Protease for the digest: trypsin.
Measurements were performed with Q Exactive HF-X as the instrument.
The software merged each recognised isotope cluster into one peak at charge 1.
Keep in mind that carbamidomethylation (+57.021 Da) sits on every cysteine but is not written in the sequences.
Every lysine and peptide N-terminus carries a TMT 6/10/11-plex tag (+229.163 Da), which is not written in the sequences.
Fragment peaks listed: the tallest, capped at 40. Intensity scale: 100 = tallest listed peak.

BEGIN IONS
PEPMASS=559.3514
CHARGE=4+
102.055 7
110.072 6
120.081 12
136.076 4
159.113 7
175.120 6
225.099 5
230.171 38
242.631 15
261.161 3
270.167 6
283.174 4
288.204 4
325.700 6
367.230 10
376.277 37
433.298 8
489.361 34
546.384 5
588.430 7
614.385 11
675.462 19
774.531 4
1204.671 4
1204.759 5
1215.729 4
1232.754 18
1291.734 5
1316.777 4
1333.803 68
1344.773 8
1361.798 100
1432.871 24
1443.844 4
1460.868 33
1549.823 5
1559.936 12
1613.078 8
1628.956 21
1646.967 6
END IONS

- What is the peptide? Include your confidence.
  RLDKFNEVVSVLK
Probability correct: 0.99

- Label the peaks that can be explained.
  102.06 = immonium E; 120.08 = immonium F; 230.17 = intact tag; 376.28 = y1; 489.36 = y2; 588.43 = y3; 614.39 = b3; 675.46 = y4; 774.53 = y5; 1204.76 = a6; 1215.73 = b6-NH3; 1232.75 = b6; 1333.80 = a7; 1344.77 = b7-NH3; 1361.80 = b7; 1432.87 = a8; 1443.84 = b8-NH3; 1460.87 = b8; 1559.94 = b9; 1628.96 = b10-H2O; 1646.97 = b10

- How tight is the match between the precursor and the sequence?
  Computed m/z 559.3514, giving -0.1 ppm error.

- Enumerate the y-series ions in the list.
  y1, y2, y3, y4 and y5.

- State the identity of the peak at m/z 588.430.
  m/z 588.430 is y3: the last 3 residues (VLK), charge 1+.

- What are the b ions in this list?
  b3, b6, b7, b8, b9 and b10.